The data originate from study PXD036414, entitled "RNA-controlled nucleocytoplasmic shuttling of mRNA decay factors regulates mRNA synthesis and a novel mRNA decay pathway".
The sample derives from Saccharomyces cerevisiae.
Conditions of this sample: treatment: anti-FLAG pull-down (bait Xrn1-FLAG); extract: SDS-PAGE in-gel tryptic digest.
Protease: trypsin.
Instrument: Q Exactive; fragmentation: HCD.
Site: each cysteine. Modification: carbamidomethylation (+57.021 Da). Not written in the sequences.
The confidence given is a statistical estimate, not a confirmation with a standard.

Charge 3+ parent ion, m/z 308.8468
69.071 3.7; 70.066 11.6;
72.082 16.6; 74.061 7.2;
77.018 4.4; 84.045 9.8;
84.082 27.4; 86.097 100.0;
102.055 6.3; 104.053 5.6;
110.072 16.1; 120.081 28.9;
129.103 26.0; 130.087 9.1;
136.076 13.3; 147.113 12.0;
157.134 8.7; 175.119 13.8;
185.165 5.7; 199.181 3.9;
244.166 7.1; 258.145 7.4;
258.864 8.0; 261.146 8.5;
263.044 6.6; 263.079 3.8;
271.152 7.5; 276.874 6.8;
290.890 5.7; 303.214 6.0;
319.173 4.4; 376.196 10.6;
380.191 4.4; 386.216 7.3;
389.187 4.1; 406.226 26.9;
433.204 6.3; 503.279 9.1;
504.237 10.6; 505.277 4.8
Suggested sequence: LHELREK
Confidence in the match: possible
Alternative assignments: IHEIEKR (unlikely)
More than one sequence is compatible with the scan.
Observed mass: 923.519 Da
Fragment annotation (first sequence): y1^2+ (74.061), immonium E-H2O (84.045), immonium K-NH3 (84.082), immonium L/I (86.097), immonium E (102.055), immonium H (110.072), y1-H2O (129.103), y1-NH3 (130.087), y1 (147.113), y2-H2O (258.145), y6^3+ (271.152), b3 (380.191), y6^2+ (406.226)